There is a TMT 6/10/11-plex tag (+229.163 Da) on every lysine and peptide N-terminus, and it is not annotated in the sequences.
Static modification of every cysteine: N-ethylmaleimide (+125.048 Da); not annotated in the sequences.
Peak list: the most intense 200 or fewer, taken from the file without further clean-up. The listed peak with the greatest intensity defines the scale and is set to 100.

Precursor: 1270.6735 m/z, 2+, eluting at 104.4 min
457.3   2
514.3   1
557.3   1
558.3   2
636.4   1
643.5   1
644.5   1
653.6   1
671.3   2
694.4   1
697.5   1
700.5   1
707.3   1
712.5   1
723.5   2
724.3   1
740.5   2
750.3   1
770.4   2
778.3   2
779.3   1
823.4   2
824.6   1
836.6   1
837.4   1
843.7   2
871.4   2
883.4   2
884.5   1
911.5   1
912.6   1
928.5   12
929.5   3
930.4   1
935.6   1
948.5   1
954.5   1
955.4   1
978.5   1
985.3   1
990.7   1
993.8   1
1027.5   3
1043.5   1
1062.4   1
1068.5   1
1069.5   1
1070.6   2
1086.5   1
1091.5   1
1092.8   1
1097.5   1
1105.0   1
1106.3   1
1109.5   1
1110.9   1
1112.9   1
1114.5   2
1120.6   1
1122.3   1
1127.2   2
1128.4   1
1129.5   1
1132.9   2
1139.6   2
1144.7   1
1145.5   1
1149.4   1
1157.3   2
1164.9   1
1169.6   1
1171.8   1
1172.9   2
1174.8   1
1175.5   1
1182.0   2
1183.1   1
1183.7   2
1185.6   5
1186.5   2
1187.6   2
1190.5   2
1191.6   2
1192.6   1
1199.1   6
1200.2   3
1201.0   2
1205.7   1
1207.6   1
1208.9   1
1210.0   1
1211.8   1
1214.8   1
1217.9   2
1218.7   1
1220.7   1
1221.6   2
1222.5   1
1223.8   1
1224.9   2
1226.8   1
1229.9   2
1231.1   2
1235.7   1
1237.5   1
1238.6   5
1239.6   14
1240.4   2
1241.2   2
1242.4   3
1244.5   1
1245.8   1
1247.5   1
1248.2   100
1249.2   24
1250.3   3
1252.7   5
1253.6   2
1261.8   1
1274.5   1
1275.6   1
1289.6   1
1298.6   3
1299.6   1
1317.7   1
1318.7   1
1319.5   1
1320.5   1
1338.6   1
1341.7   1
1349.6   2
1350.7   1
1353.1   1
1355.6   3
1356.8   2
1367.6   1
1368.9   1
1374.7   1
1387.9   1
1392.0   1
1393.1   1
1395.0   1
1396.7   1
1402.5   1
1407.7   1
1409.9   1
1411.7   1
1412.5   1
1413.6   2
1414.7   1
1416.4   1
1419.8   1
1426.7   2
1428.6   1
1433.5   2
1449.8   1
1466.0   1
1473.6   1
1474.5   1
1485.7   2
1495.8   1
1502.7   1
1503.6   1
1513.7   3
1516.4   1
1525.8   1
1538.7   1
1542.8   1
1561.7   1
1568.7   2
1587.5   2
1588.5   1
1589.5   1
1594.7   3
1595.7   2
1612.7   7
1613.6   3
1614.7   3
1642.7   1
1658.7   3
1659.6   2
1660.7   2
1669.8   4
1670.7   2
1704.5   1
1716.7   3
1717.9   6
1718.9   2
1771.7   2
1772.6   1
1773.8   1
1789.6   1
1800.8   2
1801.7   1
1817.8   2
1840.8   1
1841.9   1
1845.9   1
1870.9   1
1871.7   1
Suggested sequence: QVGPEMGGEQLGTVPMPILMAR (90%)
Elemental formula: C107[13C]4H187N28[15N]O32S3; Mass error: +6.3 ppm; Bonds covered: 6 of 21; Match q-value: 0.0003
Fragment matches:
740.5	b5
871.4	b6
928.5	y8 or b7
1027.5	y9
1114.5	b9
1185.6	y11
1186.5	y11 isotope
1298.6	y12
1299.6	y12 isotope
1355.6	b11
1356.8	b11 isotope
1513.7	b13
1669.8	y16
1670.7	y16 isotope
1800.8	y17
1801.7	y17 isotope

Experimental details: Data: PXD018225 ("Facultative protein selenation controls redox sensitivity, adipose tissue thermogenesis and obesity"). The biological material was derived from Mus musculus. Digestion enzyme: trypsin. Instrument used: LTQ Orbitrap Velos. Fragmentation used: CID. Fragments were measured at unit resolution, so match them within 0.5 m/z.